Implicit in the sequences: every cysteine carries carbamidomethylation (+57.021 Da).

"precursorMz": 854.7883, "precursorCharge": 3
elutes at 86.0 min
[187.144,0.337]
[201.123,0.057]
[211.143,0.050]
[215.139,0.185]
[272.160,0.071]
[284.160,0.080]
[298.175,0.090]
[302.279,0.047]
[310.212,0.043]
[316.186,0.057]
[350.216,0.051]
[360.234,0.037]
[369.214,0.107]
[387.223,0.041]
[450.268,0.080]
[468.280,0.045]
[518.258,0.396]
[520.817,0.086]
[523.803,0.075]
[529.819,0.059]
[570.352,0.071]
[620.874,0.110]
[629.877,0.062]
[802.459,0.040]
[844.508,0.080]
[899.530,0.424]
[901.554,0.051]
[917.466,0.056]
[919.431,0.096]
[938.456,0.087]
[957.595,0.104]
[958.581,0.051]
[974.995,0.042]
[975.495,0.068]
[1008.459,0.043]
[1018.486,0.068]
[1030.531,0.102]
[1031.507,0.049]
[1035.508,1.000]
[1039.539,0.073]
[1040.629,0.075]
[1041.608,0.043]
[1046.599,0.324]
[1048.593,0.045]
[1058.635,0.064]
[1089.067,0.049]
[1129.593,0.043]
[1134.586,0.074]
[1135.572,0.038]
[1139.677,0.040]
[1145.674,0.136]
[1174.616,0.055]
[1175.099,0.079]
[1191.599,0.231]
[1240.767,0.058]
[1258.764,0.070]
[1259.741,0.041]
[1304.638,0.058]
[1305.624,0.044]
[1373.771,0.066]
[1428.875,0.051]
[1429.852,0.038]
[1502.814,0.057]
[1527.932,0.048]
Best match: TLTAVQDAM[Oxidation]LEDLVFPTEIVGKR (very strong)
Mods: oxidation on M9 | Molecular formula: C113H188N28O37S | Intensity explained: 41% | Backbone bonds with an ion: 11 of 22 | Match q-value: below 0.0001 | Organism: Ectocarpus siliculosus | Stretches of unproven order: T1-L2, V5-Q6, D7-L10, P16-V20, G21-R23
Assigned peaks: {"187.144": "a_2", "215.139": "b_2", "272.160": "internal TAV", "298.175": "b_3-H2O", "316.186": "b_3", "360.234": "y_3", "369.214": "b_4-H2O", "387.223": "b_4", "450.268": "y_8++", "468.280": "b_5-H2O", "523.803": "y_9++", "620.874": "y_11-H2O++", "629.877": "y_11++", "899.530": "y_8", "974.995": "y_17++", "975.495": "y_17++ 13C", "1030.531": "y_18-NH3++", "1046.599": "y_9", "1145.674": "y_10", "1174.616": "y_21++", "1258.764": "y_11", "1373.771": "y_12", "1502.814": "y_13"}
Looks chimeric with: IVHPVANLLTVTLGVPPSEIYSSR [z=3] - b_3 350.216, b_8 844.508, y_8 938.456, y_9 1035.508, b_10 1058.635, y_11 1191.599, b_15 1527.932

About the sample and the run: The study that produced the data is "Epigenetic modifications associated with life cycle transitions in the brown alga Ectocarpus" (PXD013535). Sample organism: Ectocarpus siliculosus. The sample: strain: Ec32; material: histones from isolated nuclei; extract: acid-extracted histones, SDS-PAGE gel band, protease digest. The digesting enzyme was trypsin. Note that the data were acquired on Q Exactive HF-X with HCD fragmentation.